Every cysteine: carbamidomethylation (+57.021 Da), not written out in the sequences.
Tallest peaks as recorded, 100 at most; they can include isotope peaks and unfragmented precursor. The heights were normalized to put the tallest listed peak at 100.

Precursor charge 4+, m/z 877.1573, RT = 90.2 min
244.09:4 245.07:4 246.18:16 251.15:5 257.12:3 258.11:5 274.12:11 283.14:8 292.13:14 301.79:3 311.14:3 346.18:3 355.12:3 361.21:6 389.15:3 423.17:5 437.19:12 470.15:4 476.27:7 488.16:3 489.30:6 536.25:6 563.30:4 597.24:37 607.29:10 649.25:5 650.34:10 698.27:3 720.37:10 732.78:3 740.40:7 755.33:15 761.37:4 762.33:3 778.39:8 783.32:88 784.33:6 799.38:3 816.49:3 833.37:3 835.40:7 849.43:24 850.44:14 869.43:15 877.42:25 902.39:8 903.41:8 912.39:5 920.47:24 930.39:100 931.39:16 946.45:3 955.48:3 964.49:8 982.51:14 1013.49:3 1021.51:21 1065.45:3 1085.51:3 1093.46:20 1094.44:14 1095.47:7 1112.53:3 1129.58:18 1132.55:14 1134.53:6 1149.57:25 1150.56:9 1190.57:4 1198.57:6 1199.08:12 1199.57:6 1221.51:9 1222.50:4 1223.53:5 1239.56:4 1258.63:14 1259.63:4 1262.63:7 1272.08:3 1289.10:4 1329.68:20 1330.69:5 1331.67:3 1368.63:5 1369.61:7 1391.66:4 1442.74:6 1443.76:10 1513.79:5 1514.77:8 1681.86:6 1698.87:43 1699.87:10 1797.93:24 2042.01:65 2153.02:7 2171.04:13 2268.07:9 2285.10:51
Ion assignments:
y2 246.18
y3 361.21
y4 489.30
y6 740.40
y7 869.43
y9 1129.58
y10 1258.63
y11 1329.68
y12 1442.74
y13 1513.79
y15 1698.87
y16 1797.93
y18 2042.01
y18 2+ 1021.51
y19 2171.04
y20 2285.10
b2 251.15
b5 597.24
b6 783.32
b7 930.39
b8 1093.46
b9 1221.51
y15-NH3 1681.86
y17-NH3 2+ 955.48
y19-H2O 2153.02
y20-NH3 2268.07
y20-NH3 2+ 1134.53
y21-NH3 2+ 1198.57
b7-H2O 912.39
a6 755.33
a7 902.39
a8 1065.45
NE internal 244.09
ED internal 245.07
GQA internal 257.12
FY-CO internal 283.14
YQ internal 292.13
FY internal 311.14
LDC internal 389.15
NEDE internal 488.16
b6 M+1 784.33
b7 M+1 931.39
y21-NH3 2+ M+1 1199.08
y21-NH3 2+ M+2 1199.57
y10 M+1 1259.63
y11 M+1 1330.69
y15 M+1 1699.87
Likeliest peptide: HLDCAWFYQNEDEVGQALAEFLENHKDVK
Confidence: 0.99
Lower-ranked matches: none
Mods: only the fixed ones; Precursor mass error: -1.2 ppm; Share of listed intensity explained: 66%; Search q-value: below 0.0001; From protein: NADP-dependent oxidoreductase domain-containing protein (SMACR_05610, A0A8S8ZPD0); Protein positions: 50-78; Species: Sordaria macrospora; Measured neutral mass: 3504.600 Da; Order not fixed by the main ion series: H1-L2, D3-A5, D12-E13, G15-Q16, F21-L22, N24-H25, V28-K29
Likely also present: LCYVALDFEQEIQTAAQSSSLEK, 3+, precursor 877.42. Ions: b2 274.12, b3 437.19, y4 476.27, b4 536.25, b5 607.29, b6 720.37, y7 778.39, b7 835.40, y8 849.43, y9 920.47, y11 1149.57, b10 1239.56

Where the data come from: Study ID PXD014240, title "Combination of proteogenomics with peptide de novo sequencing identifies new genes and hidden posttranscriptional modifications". The sample originates from Sordaria macrospora. Experimental condition: strain: R19027 (wild type); genotype: wild type; genome: PRJNA391581; material: mycelium; time: 7 days; medium: BMM liquid medium; method: trypsin digestion, pH 8. Peptides were produced with trypsin as the protease.